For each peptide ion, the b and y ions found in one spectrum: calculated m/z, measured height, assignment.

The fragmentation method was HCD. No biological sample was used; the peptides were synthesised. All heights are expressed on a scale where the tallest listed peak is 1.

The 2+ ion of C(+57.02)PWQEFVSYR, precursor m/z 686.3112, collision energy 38
(175.1190;0.60) [y1];
(338.1823;0.11) [y2];
(425.2143;0.43) [y3];
(444.1700;0.55) [b3];
(524.2827;0.26) [y4];
(606.2958;0.05) [y9++];
(671.3511;0.79) [y5];
(800.3937;0.92) [y6];
(928.4523;1.00) [y7];
(1114.5316;0.83) [y8];
(1211.5844;0.13) [y9]

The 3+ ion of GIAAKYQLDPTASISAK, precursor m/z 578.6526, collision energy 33
(147.1128;0.12) [y1];
(171.1128;0.56) [b2];
(218.1499;0.08) [y2];
(242.1499;0.22) [b3];
(305.1819;0.27) [y3];
(313.1870;0.07) [b4];
(387.7214;0.51) [y8++];
(418.2660;0.10) [y4];
(441.2820;0.03) [b5];
(445.2349;0.02) [y9++];
(505.2980;0.20) [y5];
(576.3351;0.32) [y6];
(604.3453;0.09) [b6];
(677.3828;0.30) [y7];
(711.3854;0.10) [y13++];
(715.3879;0.01) [b14++];
(732.4039;0.14) [b7];
(746.9039;0.06) [y14++];
(774.4356;1.00) [y8];
(782.4225;0.19) [y15++];
(845.4880;0.04) [b8];
(889.4625;0.22) [y9];
(960.5149;0.11) [b9];
(1002.5466;0.12) [y10];
(1130.6052;0.08) [y11];
(1293.6685;0.11) [y12]

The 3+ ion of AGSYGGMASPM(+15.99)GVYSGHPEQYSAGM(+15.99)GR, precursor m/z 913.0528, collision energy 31
(129.0659;0.02) [b2];
(175.1190;0.07) [y1];
(216.0979;0.05) [b3];
(232.1404;0.06) [y2];
(379.1612;0.05) [b4];
(379.1685;0.05) [y7++];
(436.1973;0.10) [y4];
(507.2344;0.09) [y5];
(556.2455;0.18) [y10++];
(594.2664;0.13) [y6];
(624.2446;0.02) [b7];
(624.7750;0.04) [y11++];
(653.2856;0.14) [y12++];
(695.2817;0.04) [b8];
(696.8017;0.13) [y13++];
(757.3298;0.14) [y7];
(778.3334;0.27) [y14++];
(782.3138;0.11) [b9];
(827.8676;0.05) [y15++];
(856.3783;0.25) [y16++];
(885.3883;0.13) [y8];
(929.8960;0.06) [y17++];
(978.4224;1.00) [y18++];
(1014.4309;0.27) [y9];
(1021.9384;0.10) [y19++];
(1057.4569;0.05) [y20++];
(1072.4460;0.04) [b21++];
(1111.4836;0.81) [y10];
(1115.9620;0.07) [b22++];
(1182.4918;0.03) [b13];
(1248.5426;0.05) [y11];
(1305.5641;0.09) [y12];
(1392.5961;0.11) [y13];
(1555.6594;0.13) [y14]

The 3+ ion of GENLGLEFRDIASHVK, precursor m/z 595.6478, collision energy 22
(147.1128;0.01) [y1];
(187.0713;0.12) [b2];
(301.1143;0.13) [b3];
(327.7003;0.01) [y6++];
(414.1983;0.11) [b4];
(463.2643;0.01) [y8++];
(470.2722;0.01) [y4];
(471.2198;0.02) [b5];
(536.7985;0.05) [y9++];
(541.3093;0.04) [y5];
(566.2751;0.01) [b10++];
(584.3038;0.06) [b6];
(601.3198;0.13) [y10++];
(622.8171;0.02) [b11++];
(657.8619;0.12) [y11++];
(686.3726;1.00) [y12++];
(742.9146;0.20) [y13++];
(769.4203;0.02) [y7];
(770.3812;0.01) [b14++];
(799.9361;0.53) [y14++];
(819.9153;0.01) [b15++]

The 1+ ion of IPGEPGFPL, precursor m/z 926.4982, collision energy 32
(211.1441;0.07) [b2];
(229.1547;1.00) [y2];
(268.1656;0.04) [b3];
(376.2231;0.16) [y3];
(397.2082;0.31) [b4];
(494.2609;0.02) [b5];
(530.2973;0.89) [y5];
(551.2824;0.08) [b6];
(659.3399;0.02) [y6];
(698.3508;0.51) [b7];
(795.4036;0.05) [b8];
(813.4141;0.21) [y8]

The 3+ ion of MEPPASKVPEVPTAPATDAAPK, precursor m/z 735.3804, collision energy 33
(147.1128;0.03) [y1];
(244.1656;0.33) [y2];
(261.0904;0.25) [b2];
(315.2027;0.08) [y3];
(358.1431;0.02) [b3];
(385.7058;0.28) [y8++];
(386.2398;0.13) [y4];
(421.2243;0.06) [y9++];
(501.2667;0.04) [y5];
(520.2745;0.41) [y11++];
(526.2330;0.01) [b5];
(569.8088;0.02) [y12++];
(602.3144;0.11) [y6];
(613.2650;0.01) [b6];
(673.3515;0.11) [y7];
(741.3600;0.01) [b7];
(766.3949;0.02) [b15++];
(770.4043;1.00) [y8];
(840.4284;0.07) [b8];
(841.4414;0.33) [y9];
(923.9991;0.02) [y19++];
(942.4891;0.24) [y10];
(972.5255;0.16) [y20++];
(980.9879;0.01) [b20++];
(1039.5419;0.58) [y11];
(1066.5238;0.04) [b10];
(1138.6102;0.03) [y12];
(1165.5922;0.04) [b11];
(1267.6528;0.01) [y13];
(1364.7056;0.20) [y14];
(1463.7740;0.02) [y15]

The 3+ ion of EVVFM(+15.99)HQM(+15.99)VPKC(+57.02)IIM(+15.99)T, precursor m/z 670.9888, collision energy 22
(120.0655;0.31) [y1];
(229.1183;0.37) [b2];
(267.1009;0.88) [y2];
(328.1867;0.09) [b3];
(380.1783;0.09) [b6++];
(380.1850;0.09) [y3];
(439.7274;0.06) [y7++];
(517.7253;0.08) [b8++];
(567.2595;0.11) [b9++];
(653.2997;0.15) [y5];
(695.3380;0.10) [y11++];
(768.8557;0.14) [y12++];
(816.3907;0.19) [b13++];
(842.3899;0.52) [y13++];
(872.9328;0.60) [b14++];
(878.4474;0.33) [y7];
(891.9241;1.00) [y14++];
(946.4505;0.19) [b15++];
(1034.4434;0.02) [b8];
(1133.5118;0.17) [b9]

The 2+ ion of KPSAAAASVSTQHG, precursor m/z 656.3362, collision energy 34
(213.0982;1.00) [y2];
(226.1550;0.27) [b2];
(529.2365;0.22) [y5];
(592.2888;0.20) [y13++];
(618.8202;0.17) [b13++];
(786.3741;0.18) [y8];
(857.4112;0.21) [y9];
(928.4483;0.22) [y10];
(1086.5175;0.21) [y12];
(1183.5702;0.39) [y13]

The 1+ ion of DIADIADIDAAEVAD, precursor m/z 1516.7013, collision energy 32
(229.1183;0.28) [b2];
(300.1554;0.45) [b3];
(415.1823;1.00) [b4];
(528.2664;0.37) [b5];
(599.3035;0.24) [b6];
(714.3304;0.41) [b7];
(827.4146;0.10) [b8];
(942.4415;0.03) [b9];
(1013.4786;0.05) [b10]